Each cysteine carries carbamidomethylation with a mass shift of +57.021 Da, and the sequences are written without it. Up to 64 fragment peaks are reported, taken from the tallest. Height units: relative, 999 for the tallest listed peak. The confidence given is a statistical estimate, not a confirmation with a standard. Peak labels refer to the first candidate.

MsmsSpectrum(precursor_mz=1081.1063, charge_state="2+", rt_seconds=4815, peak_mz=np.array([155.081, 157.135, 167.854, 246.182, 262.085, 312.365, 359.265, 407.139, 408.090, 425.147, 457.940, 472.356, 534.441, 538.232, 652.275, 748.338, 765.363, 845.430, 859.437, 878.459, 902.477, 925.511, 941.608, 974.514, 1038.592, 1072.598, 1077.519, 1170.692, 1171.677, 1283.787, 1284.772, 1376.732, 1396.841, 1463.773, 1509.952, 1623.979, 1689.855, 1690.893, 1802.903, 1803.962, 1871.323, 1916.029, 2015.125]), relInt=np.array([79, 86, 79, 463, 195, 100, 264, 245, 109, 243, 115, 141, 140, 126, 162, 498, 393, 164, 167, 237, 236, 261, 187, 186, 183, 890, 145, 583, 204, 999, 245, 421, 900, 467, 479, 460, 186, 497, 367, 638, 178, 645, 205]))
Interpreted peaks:
- 246.182: y2
- 262.085: b2
- 359.265: y3
- 407.139: b3-H2O
- 425.147: b3
- 472.356: y4
- 538.232: b4
- 652.275: b5
- 748.338: b6-NH3
- 765.363: b6
- 845.430: b14++
- 878.459: b7
- 974.514: b8-NH3
- 1072.598: prec-NH3++
- 1170.692: y10
- 1283.787: y11
- 1376.732: b11
- 1396.841: y12
- 1463.773: b12
- 1509.952: y13
- 1623.979: y14
- 1689.855: b14
- 1916.029: b16
- 2015.125: b17
Assignment: CTYLNILLQTRSPEILVK
Confidence: very strong
Molecular formula: C97H165N25O28S
Error: +0.2 ppm
Bond coverage: 13 of 17
Protein match: Serine/threonine-protein phosphatase 1 regulatory subunit 10 (PPP1R10, Q96QC0)
Position in protein: 48-65
Neutral mass: 2160.198 Da

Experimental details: Taxonomy: Homo sapiens. Sample conditions: strain: U2OS; treatment: untreated; time: 0 h; extract: His10-SUMO-2 conjugate purification (denaturing). The sample was digested using trypsin. The spectra were recorded with HCD fragmentation.